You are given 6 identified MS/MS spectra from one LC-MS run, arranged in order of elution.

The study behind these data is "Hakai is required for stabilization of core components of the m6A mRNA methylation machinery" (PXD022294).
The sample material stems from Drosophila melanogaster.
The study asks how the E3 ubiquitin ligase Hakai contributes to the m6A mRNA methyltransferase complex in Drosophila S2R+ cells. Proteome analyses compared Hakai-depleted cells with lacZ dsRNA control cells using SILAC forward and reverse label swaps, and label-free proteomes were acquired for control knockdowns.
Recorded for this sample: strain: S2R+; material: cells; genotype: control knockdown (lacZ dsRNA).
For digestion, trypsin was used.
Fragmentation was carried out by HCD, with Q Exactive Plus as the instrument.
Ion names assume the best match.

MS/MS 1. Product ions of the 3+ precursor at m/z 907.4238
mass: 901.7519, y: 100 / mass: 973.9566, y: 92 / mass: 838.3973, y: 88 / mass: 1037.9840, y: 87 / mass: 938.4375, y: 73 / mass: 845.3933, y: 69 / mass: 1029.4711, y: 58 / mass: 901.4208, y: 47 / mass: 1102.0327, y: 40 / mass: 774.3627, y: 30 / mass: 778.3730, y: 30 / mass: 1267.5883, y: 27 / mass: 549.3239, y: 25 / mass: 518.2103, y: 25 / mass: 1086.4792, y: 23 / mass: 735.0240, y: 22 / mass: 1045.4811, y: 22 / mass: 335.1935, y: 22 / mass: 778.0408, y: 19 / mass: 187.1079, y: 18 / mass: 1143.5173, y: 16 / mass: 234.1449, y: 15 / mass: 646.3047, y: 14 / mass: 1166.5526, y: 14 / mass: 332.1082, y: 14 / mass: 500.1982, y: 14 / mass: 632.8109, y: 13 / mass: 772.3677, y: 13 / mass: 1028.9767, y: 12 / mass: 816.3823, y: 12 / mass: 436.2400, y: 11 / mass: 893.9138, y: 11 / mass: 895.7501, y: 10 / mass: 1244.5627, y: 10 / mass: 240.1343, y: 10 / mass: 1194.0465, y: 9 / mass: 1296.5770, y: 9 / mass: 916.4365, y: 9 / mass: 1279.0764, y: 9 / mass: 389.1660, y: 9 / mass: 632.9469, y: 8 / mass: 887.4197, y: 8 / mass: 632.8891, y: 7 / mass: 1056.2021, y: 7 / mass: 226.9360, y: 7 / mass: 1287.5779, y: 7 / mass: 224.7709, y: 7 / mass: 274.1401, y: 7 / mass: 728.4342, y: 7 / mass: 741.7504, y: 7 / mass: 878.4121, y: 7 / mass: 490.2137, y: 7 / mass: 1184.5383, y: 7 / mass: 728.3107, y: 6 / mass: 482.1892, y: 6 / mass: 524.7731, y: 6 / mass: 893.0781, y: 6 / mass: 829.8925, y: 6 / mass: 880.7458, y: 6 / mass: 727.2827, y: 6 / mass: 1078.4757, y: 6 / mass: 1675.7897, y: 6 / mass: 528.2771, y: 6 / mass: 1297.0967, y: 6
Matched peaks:
y2 +SK	234.1449
y3 +T	335.1935
y4 +T	436.2400
y5 +L	549.3239
y9++	524.7731
y11++ +SE	632.8109
y15	1675.7897
y15++	838.3973
y17++ +AE	938.4375
y18++ +A	973.9566
y19++ +Q	1037.9840
y20++ +K	1102.0327
y21++ +E	1166.5526
y22+++ +D	816.3823
y23++ +S	1267.5883
y24+++ +V	878.4121
b2 +SV	187.1079
b3 +S	274.1401
b4 +D	389.1660
b5 +E	518.2103
b6 +K	646.3047
b7 +Q	774.3627
b8 +A	845.3933
b9 +A	916.4365
b10 +E	1045.4811
b20++	1086.4792
b24++	1287.5779
y15-NH3++	829.8925
y16-H2O++	893.9138
y19-NH3++	1029.4711
b5-H2O	500.1982
b22-H2O++	1184.5383
b24-NH3++	1279.0764
a5	490.2137
parent-H2O+++	901.4208
parent-NH3+++	901.7519
internal-SDE	332.1082
Best match: SVSDEKQAAEPNAESENRNDLTTSK
Conf.: high, 99%
Close rivals: none

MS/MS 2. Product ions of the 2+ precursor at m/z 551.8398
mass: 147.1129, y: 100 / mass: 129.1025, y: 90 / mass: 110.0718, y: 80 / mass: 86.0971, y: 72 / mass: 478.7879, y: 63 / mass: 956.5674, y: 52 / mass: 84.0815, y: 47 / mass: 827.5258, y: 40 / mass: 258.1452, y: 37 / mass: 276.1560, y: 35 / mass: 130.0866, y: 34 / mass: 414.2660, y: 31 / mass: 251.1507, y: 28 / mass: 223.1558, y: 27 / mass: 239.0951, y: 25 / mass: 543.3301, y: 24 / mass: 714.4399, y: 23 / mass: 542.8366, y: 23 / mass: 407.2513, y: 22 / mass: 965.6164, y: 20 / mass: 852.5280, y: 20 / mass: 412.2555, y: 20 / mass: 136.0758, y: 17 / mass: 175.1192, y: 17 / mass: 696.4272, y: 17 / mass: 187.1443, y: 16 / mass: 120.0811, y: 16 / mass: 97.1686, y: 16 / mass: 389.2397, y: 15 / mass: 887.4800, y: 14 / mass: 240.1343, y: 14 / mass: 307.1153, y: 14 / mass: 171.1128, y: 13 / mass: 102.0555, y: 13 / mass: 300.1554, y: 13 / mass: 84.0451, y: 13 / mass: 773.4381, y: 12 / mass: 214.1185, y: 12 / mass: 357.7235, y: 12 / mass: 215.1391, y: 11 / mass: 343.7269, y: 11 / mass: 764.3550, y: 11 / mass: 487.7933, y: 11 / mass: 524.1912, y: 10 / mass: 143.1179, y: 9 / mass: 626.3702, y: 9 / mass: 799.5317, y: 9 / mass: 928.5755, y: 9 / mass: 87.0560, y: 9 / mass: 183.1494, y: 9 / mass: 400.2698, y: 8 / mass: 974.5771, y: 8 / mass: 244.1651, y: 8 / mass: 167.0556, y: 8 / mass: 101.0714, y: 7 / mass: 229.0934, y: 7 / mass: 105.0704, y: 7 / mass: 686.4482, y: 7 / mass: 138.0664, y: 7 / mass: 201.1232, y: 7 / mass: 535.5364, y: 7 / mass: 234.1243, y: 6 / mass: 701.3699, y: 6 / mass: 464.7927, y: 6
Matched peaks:
y1 +K	147.1129
y2 +E	276.1560
y3 +L	389.2397
y6 +PPL	696.4272
y7 +R	852.5280
y8 +L	965.6164
b2 +HL	251.1507
b3 +R	407.2513
b6 +PPL	714.4399
b6++	357.7235
b7 +L	827.5258
b7++	414.2660
b8 +E	956.5674
b8++	478.7879
y1-H2O	129.1025
y1-NH3	130.0866
y2-H2O	258.1452
a2	223.1558
a6	686.4482
a7	799.5317
a8	928.5755
parent-H2O++	542.8366
parent-NH3++	543.3301
imm(E-H2O)	84.0451
imm(K-NH3)	84.0815
imm(L/I)	86.0971
imm(E)	102.0555
imm(H)	110.0718
Best match: HLRPPLLEK
Conf.: high, 99%
Close rivals: none

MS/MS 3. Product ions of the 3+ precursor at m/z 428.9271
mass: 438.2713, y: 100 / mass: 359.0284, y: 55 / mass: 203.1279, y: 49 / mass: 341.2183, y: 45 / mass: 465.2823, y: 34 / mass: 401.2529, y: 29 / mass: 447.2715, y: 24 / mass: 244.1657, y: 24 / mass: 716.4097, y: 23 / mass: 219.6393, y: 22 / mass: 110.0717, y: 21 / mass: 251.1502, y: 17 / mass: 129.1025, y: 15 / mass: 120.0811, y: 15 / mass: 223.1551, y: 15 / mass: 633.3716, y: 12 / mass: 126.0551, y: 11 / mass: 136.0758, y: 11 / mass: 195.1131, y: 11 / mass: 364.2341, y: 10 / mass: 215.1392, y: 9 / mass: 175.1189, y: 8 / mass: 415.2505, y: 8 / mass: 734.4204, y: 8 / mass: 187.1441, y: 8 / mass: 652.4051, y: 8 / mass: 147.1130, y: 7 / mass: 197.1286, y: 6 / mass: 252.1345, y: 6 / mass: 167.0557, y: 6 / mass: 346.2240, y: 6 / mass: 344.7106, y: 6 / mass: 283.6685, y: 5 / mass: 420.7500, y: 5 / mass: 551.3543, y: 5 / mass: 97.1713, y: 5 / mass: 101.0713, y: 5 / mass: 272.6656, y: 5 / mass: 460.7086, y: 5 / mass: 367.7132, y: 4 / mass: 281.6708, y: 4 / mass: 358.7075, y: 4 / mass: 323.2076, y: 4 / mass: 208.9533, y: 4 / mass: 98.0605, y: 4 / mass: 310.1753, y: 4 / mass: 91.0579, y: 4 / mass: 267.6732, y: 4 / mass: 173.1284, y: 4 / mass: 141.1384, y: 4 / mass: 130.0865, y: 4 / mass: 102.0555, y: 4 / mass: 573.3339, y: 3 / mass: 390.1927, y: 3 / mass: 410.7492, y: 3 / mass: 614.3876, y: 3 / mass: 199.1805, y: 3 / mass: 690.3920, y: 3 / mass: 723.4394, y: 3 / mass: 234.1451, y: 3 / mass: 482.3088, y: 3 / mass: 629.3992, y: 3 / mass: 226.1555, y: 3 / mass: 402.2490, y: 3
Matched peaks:
y1 +K	147.1130
y2 +P	244.1657
y3 +P	341.2183
y4 +P	438.2713
y4++	219.6393
y5 +L	551.3543
y6 +T	652.4051
y7 +A	723.4394
y8++ +P	410.7492
b2 +HI	251.1502
b3 +L	364.2341
b4 +T	465.2823
b5++ +P	281.6708
b6 +A	633.3716
b7 +T	734.4204
b7++	367.7132
y1-H2O	129.1025
y1-NH3	130.0865
y2-H2O	226.1555
y3-H2O	323.2076
b3-H2O	346.2240
b4-H2O	447.2715
b5-H2O++	272.6656
b7-H2O	716.4097
b7-H2O++	358.7075
b8-H2O++	415.2505
a2	223.1551
internal-LT-CO	187.1441
internal-PP	195.1131
internal-LT-H2O	197.1286
internal-LT	215.1392
imm(H)	110.0717
Best match: HILTPATLPPPK
Conf.: high, 99%
Close rivals: none

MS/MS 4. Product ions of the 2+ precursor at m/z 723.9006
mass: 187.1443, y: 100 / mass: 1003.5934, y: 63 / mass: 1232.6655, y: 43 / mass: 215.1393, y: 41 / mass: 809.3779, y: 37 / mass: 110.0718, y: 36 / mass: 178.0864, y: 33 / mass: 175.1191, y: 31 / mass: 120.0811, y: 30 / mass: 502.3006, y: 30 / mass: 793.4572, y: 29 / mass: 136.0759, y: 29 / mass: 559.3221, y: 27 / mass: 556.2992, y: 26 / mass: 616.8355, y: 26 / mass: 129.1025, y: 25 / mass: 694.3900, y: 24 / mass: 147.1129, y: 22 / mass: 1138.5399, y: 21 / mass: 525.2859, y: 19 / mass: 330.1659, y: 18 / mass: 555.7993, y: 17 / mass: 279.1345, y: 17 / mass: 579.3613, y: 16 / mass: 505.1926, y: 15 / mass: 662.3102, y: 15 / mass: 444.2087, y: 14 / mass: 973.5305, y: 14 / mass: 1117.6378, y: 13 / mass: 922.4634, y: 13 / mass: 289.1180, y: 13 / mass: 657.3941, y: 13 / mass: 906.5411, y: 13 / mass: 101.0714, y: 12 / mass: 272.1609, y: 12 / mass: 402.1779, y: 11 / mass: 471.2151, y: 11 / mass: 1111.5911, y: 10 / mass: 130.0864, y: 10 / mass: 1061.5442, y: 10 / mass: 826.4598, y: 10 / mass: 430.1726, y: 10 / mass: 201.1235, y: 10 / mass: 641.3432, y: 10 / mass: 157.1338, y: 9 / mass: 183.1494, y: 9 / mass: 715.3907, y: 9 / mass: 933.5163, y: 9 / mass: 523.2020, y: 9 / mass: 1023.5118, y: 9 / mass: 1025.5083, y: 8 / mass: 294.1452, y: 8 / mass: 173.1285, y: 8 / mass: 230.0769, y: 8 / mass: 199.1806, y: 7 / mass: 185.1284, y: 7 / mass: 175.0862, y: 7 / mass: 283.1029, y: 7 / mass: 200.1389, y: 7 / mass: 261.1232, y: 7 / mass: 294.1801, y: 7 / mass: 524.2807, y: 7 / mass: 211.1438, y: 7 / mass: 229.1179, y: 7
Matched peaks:
y1 +K	147.1129
y4 +LYR	579.3613
y5 +D	694.3900
y6 +V	793.4572
y7 +I	906.5411
y8 +P	1003.5934
y8++	502.3006
y9 +N	1117.6378
y9++	559.3221
y10 +D	1232.6655
y10++	616.8355
b2 +TI	215.1393
b3 +D	330.1659
b4 +N	444.2087
y1-H2O	129.1025
y1-NH3	130.0864
a2	187.1443
parent-NH3++	715.3907
internal-PI-CO	183.1494
internal-ID-CO	201.1235
internal-PI	211.1438
internal-ID	229.1179
internal-DN	230.0769
imm(Y)	136.0759
Best match: TIDNPIVDLYRK
Conf.: high, 99%
Close rivals: none

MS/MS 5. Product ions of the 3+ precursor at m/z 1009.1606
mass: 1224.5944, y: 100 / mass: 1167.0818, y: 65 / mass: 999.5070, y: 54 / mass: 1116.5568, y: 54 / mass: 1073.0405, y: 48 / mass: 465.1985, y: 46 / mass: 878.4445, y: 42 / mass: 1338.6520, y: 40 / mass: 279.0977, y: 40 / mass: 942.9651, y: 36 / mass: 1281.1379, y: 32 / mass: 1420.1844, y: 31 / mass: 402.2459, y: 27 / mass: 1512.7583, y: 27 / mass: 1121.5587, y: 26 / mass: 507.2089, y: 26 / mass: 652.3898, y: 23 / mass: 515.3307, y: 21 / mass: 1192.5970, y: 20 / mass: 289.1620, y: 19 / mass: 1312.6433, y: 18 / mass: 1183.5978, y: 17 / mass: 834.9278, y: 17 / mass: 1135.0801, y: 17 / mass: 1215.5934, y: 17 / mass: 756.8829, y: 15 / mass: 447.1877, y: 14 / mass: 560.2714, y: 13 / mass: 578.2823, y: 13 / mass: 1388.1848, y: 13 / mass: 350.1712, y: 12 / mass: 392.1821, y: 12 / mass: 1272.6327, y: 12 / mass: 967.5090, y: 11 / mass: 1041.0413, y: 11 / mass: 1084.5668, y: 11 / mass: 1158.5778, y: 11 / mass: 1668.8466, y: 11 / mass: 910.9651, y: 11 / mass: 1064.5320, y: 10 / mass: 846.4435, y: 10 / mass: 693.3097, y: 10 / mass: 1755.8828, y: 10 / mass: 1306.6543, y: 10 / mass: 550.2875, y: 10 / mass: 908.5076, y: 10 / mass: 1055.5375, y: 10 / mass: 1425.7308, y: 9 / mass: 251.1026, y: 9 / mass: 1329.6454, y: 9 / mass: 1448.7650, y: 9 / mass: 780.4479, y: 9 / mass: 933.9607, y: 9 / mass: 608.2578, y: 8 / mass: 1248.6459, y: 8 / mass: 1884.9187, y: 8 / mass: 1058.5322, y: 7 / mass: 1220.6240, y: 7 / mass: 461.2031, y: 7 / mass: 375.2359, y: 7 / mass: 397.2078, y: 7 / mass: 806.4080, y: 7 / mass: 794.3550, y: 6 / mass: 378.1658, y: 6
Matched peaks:
y2 +NR	289.1620
y3 +L	402.2459
y4 +L	515.3307
y5 +H	652.3898
y6 +Q	780.4479
y7 +Q	908.5076
y8 +M[Oxidation]	1055.5375
y9 +Q	1183.5978
y10 +E	1312.6433
y11 +L	1425.7308
y12 +S	1512.7583
y12++	756.8829
y14 +GV	1668.8466
y14++	834.9278
y15 +S	1755.8828
y15++	878.4445
y16 +E	1884.9187
y16++	942.9651
y17++ +L	999.5070
y18++ +F	1073.0405
y19++ +S	1116.5568
y20++ +T	1167.0818
y21++ +D	1224.5944
y22++ +L	1281.1379
y23++ +D	1338.6520
y24++ +Y	1420.1844
b3 +SVY	350.1712
b4 +D	465.1985
b5 +L	578.2823
b6 +D	693.3097
b7 +T	794.3550
y10-CH4SO	1248.6459
y12-CH4SO	1448.7650
y15-CH4SO++	846.4435
y16-CH4SO++	910.9651
y16-H2O++	933.9607
y17-CH4SO++	967.5090
y18-CH4SO++	1041.0413
y18-NH3++	1064.5320
y20-CH4SO++	1135.0801
y20-NH3++	1158.5778
y21-CH4SO++	1192.5970
y21-H2O++	1215.5934
y22-NH3++	1272.6327
y23-CH4SO++	1306.6543
y23-H2O++	1329.6454
y24-CH4SO++	1388.1848
b4-H2O	447.1877
b5-H2O	560.2714
a5	550.2875
internal-YD-CO	251.1026
internal-YD	279.0977
internal-VYD	378.1658
internal-YDL	392.1821
internal-YDLD	507.2089
Best match: SVYDLDTSFLESGVSLEQM[Oxidation]QQHLLNR
Conf.: high, 99%
Close rivals: none

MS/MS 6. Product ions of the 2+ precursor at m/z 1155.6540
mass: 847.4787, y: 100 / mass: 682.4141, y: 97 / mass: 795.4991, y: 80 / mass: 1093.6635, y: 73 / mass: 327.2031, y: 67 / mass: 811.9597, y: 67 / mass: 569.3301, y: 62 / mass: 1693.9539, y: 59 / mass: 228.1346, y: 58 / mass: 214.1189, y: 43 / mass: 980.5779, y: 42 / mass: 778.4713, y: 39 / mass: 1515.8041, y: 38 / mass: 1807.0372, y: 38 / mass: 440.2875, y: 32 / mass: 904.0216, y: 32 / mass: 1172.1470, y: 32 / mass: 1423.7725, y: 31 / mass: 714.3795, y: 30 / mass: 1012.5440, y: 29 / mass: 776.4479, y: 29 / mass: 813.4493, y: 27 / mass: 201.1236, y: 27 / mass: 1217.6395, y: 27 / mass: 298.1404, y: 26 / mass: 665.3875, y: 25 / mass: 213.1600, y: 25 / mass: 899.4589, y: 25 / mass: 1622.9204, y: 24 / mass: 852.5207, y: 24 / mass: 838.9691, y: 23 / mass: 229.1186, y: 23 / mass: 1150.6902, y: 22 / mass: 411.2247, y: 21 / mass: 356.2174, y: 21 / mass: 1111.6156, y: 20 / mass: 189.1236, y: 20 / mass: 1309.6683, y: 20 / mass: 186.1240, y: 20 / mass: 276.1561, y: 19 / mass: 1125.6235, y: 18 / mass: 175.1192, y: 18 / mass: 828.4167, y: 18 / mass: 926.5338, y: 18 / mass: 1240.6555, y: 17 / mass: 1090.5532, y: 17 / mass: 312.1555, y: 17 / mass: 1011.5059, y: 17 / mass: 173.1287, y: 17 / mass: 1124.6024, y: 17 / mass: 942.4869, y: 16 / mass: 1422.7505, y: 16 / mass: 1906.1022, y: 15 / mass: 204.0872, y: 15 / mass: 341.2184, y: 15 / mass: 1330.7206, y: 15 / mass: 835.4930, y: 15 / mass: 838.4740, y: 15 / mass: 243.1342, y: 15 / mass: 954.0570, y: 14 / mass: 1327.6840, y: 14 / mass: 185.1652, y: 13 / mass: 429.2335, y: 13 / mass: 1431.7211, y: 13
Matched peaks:
y2 +LG	189.1236
y3 +S	276.1561
y13	1217.6395
y14 +L	1330.7206
y16 +GQ	1515.8041
b2 +NV	214.1189
b3 +L	327.2031
b4 +L	440.2875
b5 +E	569.3301
b6 +L	682.4141
b7 +L	795.4991
b8 +G	852.5207
b9 +Q	980.5779
b10 +L	1093.6635
b11 +G	1150.6902
b14 +SAD	1423.7725
b15++ +K	776.4479
b16 +A	1622.9204
b16++	811.9597
b17 +A	1693.9539
b17++	847.4787
b18 +L	1807.0372
b18++	904.0216
b19 +V	1906.1022
b6-NH3	665.3875
b7-NH3	778.4713
b8-NH3	835.4930
b17-H2O++	838.4740
b17-NH3++	838.9691
a2	186.1240
internal-SL-CO	173.1287
internal-VL-CO	185.1652
internal-SL	201.1236
internal-VL	213.1600
internal-VE	229.1186
internal-LE	243.1342
internal-LLE	356.2174
internal-LVES	429.2335
Best match: NVLLELLGQLGSADKAALVESLG
Conf.: high, 99%
Close rivals: none